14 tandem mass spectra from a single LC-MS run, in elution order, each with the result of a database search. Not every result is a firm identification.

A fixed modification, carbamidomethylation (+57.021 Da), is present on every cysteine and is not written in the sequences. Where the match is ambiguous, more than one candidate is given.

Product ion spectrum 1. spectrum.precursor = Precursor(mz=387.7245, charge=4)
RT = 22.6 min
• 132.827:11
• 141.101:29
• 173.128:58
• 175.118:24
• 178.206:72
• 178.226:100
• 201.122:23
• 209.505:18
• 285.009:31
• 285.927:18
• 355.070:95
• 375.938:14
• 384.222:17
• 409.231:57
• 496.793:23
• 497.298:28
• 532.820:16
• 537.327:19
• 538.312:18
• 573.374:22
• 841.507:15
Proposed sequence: KSAPATGGVK(+114.04)KPHR (confidence 80%)
Fragment ions:
y1 175.12
b4 384.22
y3 409.23
y8 2+ 496.79
y8 2+ isotope 497.30
y4 537.33
y9-H2O 2+ 538.31

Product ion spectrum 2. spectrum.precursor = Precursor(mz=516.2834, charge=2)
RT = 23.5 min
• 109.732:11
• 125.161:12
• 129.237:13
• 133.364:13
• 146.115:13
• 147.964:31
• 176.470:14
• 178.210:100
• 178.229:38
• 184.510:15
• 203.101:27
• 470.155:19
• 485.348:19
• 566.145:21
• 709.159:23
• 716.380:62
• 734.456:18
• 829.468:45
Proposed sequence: TTINK(+114.04)NAR (confidence 90%)
Intensity explained: 27% | Bond coverage: 2 of 7 | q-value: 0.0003 | Protein: Large ribosomal subunit protein eL28 (RPL28, P46779) | Location: 80-87
Fragment ions:
b2 203.10
y5 716.38
y6 829.47

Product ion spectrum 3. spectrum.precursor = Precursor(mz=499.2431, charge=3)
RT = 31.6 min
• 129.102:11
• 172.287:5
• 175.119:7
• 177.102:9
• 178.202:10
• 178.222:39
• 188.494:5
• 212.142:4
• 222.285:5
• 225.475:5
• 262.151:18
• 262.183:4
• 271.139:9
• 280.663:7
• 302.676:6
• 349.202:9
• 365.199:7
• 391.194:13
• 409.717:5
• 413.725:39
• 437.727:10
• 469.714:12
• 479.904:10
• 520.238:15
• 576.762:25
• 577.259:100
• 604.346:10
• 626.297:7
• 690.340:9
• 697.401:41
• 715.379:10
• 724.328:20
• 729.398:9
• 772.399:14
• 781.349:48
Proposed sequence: KK(+114.04)DTQGFGEESR (confidence 75%); else K(+114.04)KDTQGFGEESR (confidence 25%)
Positional isomers that this scan does not fully resolve.
Protein: Small integral membrane protein 7 (SMIM7, Q9BQ49) | Location: 25-36
Fragment ions (first sequence):
y1 175.12
y2 262.15
y3 391.19
y4 520.24
y5 577.26
b5 715.38
y6 724.33
b6 772.40
y7 781.35

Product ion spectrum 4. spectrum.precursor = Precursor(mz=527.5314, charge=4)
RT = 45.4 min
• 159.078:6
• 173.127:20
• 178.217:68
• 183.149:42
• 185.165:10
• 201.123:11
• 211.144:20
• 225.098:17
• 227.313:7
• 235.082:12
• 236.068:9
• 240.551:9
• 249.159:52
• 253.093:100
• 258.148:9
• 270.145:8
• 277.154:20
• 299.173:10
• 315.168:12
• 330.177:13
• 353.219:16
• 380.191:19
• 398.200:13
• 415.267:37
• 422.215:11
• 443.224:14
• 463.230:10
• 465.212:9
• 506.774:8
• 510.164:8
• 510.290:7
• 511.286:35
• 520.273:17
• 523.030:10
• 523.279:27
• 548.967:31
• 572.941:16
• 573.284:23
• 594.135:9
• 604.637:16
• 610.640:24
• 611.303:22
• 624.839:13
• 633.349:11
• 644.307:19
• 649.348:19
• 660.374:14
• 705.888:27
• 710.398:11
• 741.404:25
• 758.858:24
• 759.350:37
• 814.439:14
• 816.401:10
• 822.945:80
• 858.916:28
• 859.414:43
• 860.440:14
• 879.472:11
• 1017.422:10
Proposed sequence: DHPLPEVAHVK(+114.04)HLSASQK (confidence 90%)
Intensity explained: 34% | Bond coverage: 8 of 17 | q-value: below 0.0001 | Protein: Cytochrome c oxidase subunit 4 isoform 1, mitochondrial (COX4I1, P13073) | Location: 43-60
Fragment ions:
a2 225.10
b2-H2O 235.08
b2 253.09
y2-NH3 258.15
b4 463.23
y8 2+ 506.77
y5 520.27
parent-H2O 4+ 523.03
parent-NH3 4+ 523.28
y14 3+ 548.97
y10 2+ 624.84
y6 633.35
y11 2+ 660.37
y14-NH3 2+ 814.44
y14 2+ 822.95
b8 859.41
y15 2+ 879.47

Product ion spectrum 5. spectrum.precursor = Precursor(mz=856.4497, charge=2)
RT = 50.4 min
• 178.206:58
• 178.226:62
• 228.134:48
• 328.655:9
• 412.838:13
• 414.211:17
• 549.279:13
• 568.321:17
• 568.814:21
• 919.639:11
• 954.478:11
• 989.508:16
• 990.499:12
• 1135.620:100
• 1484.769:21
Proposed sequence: VQWYPEGVK(+114.04)QHVK (confidence 85%)
Intensity explained: 47% | Bond coverage: 3 of 12 | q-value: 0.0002 | Protein: (E3-independent) E2 ubiquitin-conjugating enzyme (UBE2O, Q9C0C9) | Location: 124-136
Fragment ions:
b2 228.13
b3 414.21
y9 2+ 568.32
y9 1135.62
y11 1484.77

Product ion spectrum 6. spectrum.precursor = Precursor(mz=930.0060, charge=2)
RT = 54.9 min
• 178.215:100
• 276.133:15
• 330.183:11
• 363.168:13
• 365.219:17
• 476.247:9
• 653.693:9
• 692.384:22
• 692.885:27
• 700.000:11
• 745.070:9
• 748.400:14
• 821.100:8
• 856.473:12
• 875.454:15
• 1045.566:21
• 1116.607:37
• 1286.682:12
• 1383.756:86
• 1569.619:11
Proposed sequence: ISFQPAVAGIKGDK(+114.04)ADK (confidence 45%); else ISFQPAVAGIK(+114.04)GDKADK (confidence 40%)
Positional isomers that this scan does not fully resolve.
Protein: Integral membrane protein 2C (ITM2C, Q9NQX7) | Location: 4-20
Fragment ions (first sequence):
int(FQ) 276.13
b3-H2O 330.18
int(SFQ) 363.17
b4 476.25
y13 2+ 692.38
y13 2+ isotope 692.89
y7 875.45
y9 1045.57
y10 1116.61
y12 1286.68
y13 1383.76

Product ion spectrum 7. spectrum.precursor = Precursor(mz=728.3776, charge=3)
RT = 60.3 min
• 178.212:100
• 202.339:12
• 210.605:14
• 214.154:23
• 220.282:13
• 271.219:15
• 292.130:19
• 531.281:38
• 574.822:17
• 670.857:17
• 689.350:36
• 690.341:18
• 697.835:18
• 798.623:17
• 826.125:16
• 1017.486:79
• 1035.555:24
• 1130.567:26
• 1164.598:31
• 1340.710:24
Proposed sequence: QIEETK(+114.04)PLLGGDVSAPEGTK (confidence 90%)
Intensity explained: 51% | Bond coverage: 5 of 19 | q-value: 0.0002 | Protein: C-Maf-inducing protein (CMIP, Q8IY22) | Location: 15-34
Fragment ions:
a2 214.15
y5 531.28
b9-H2O 2+ 574.82
y14 2+ 670.86
y7 689.35
y11 1017.49
b8-H2O 1035.56
y12 1130.57
y14 1340.71

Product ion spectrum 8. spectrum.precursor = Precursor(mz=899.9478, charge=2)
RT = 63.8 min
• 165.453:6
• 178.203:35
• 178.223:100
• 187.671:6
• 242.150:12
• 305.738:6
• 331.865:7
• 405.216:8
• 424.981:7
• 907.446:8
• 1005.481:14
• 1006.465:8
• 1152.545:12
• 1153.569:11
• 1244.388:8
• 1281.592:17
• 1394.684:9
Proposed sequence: GIAYIEFK(+114.04)TEADAEK (confidence 80%); else GIAYIEFKTEADAEK(+114.04) (confidence 5%)
Positional isomers that this scan does not fully resolve.
Protein: Nucleolin (NCL, P19338) | Location: 430-444
Fragment ions (first sequence):
b3 242.15
b4 405.22
y8 1005.48
y9 1152.55
y10 1281.59
y11 1394.68

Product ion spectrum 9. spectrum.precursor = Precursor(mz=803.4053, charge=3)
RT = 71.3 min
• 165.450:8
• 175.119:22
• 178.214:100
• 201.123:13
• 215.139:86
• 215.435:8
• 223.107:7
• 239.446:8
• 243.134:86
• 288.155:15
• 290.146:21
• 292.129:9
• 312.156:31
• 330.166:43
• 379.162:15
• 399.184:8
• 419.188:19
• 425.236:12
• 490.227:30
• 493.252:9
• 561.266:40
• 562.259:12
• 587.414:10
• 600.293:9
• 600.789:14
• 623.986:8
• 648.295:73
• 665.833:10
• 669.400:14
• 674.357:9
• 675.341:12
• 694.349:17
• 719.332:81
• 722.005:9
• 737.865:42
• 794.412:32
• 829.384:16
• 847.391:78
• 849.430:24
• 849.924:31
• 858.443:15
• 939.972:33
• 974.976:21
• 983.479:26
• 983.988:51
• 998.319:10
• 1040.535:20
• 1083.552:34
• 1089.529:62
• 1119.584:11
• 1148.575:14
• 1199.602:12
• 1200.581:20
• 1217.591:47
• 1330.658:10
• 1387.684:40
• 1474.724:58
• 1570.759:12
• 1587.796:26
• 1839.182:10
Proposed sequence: LESLSYQLSGLQK(+114.04)QASAAEDR (confidence 99%)
Intensity explained: 81% | Bond coverage: 19 of 20 | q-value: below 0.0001 | Protein: Lamin-B2 (LMNB2, Q03252) | Location: 314-334
Fragment ions:
y1 175.12
int(SL) 201.12
a2 215.14
b2 243.13
int(SLS) 288.16
y2 290.15
int(YQ) 292.13
b3-H2O 312.16
b3 330.17
int(SYQ) 379.16
y3 419.19
b4-H2O 425.24
y4 490.23
y5 561.27
y10-H2O 2+ 600.29
y10-NH3 2+ 600.79
y6 648.30
y11 2+ 665.83
b6-H2O 675.34
y12 2+ 694.35
y7 719.33
y13 2+ 737.87
y14 2+ 794.41
y8-H2O 829.38
y8 847.39
y15-H2O 2+ 849.43
y15-NH3 2+ 849.92
y15 2+ 858.44
y16 2+ 939.97
y17-NH3 2+ 974.98
y17 2+ 983.48
y17 2+ isotope 983.99
y19 2+ 1083.55
y9 1089.53
y10 1217.59
y11 1330.66
y12 1387.68
y13 1474.72
y14-NH3 1570.76
y14 1587.80

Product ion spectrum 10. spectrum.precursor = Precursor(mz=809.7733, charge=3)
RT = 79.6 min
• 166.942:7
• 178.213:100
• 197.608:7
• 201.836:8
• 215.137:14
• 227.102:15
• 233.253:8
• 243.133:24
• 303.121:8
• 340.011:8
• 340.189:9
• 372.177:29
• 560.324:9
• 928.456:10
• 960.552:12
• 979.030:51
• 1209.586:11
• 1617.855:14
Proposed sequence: IEEVPELPLVVEDKVEGYK(+114.04)K (confidence 30%); else IEEVPELPLVVEDK(+114.04)VEGYKK (confidence 25%)
Positional isomers that this scan does not fully resolve.
Fragment ions (first sequence):
a2 215.14
b2 243.13
int(PEL) 340.19
b3 372.18
y16 2+ 979.03
y13 1617.86

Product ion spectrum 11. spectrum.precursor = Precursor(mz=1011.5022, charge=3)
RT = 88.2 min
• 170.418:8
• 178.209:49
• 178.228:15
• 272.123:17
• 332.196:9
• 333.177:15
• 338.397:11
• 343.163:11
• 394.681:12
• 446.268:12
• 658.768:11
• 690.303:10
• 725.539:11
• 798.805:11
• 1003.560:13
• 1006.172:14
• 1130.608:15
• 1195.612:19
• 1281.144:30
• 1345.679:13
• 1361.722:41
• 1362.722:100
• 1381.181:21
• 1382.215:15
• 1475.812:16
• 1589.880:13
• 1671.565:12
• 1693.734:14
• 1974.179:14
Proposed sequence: GDVAEGDLIEHFSQFGTVEK(+114.04)AEIIADK (confidence 60%)
Fragment ions:
b3 272.12
y3 333.18
b4 343.16
y4 446.27
y9 1130.61
y22 2+ 1281.14
y23 2+ 1345.68
y24 2+ 1381.18

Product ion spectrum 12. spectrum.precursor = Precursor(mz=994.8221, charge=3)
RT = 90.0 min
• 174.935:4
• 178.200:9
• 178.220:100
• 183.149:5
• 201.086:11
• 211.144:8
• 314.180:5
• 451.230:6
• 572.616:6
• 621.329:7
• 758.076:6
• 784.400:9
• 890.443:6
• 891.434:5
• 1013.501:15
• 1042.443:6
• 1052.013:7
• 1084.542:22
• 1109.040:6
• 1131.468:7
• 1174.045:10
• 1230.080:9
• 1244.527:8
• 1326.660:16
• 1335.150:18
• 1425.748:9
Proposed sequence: EALPLIEDSSNCDIVK(+114.04)ATQYGIFER (confidence 90%)
Intensity explained: 33% | Bond coverage: 9 of 24 | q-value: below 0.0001 | Protein: Palmitoyltransferase ZDHHC13 (ZDHHC13, Q8IUH4) | Location: 40-64
Fragment ions:
b2 201.09
y3 451.23
y5 621.33
y6 784.40
y8 1013.50
y9 1084.54
y20 2+ 1230.08
y22 2+ 1335.15
y11 1425.75

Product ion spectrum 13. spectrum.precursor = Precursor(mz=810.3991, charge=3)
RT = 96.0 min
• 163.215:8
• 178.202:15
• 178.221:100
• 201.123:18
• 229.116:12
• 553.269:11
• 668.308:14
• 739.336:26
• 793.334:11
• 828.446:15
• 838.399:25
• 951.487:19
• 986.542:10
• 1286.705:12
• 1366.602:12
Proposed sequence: DIADTYK(+114.04)VETDIIVADFSSGR (confidence 90%)
Intensity explained: 41% | Bond coverage: 6 of 20 | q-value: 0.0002 | Protein: Inactive hydroxysteroid dehydrogenase-like protein 1 (HSDL1, Q3SXM5) | Location: 110-130
Fragment ions:
a2 201.12
b2 229.12
y5 553.27
y6 668.31
y7 739.34
y8 838.40
y9 951.49

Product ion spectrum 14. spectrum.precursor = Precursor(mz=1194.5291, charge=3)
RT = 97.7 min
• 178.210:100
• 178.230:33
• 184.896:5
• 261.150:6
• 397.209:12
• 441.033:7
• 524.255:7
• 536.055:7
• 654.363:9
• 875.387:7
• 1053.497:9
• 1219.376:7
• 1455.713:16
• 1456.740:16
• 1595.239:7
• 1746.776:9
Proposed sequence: ADEPIADYAAMDDVMQVCMPEEGFK(+114.04)GTGLLGH (confidence 60%)
Fragment ions:
y7 654.36
b8 875.39
y13 1455.71
y15 1746.78

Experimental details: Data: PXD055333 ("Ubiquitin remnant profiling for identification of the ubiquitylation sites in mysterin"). The sample analysed here came from Homo sapiens. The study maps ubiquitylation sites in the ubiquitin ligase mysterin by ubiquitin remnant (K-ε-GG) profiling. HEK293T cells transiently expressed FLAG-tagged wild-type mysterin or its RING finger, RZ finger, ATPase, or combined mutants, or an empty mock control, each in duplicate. HEK293T lysates trypsin-digested; K-ε-GG ubiquitin remnant peptides enriched (PTMScan kit); EASY-nLC 1200 C18 120-min gradient; Orbitrap Fusion Lumos DDA, HCD 30%. Sample details: strain: HEK293T; material: cells; genotype: mysterin ATPase mutant (K2426A/K2775A) overexpression; extract: K-ε-GG ubiquitin remnant peptide enrichment. For digestion, trypsin was used. Instrument used: Orbitrap Fusion Lumos. Fragmentation used: HCD.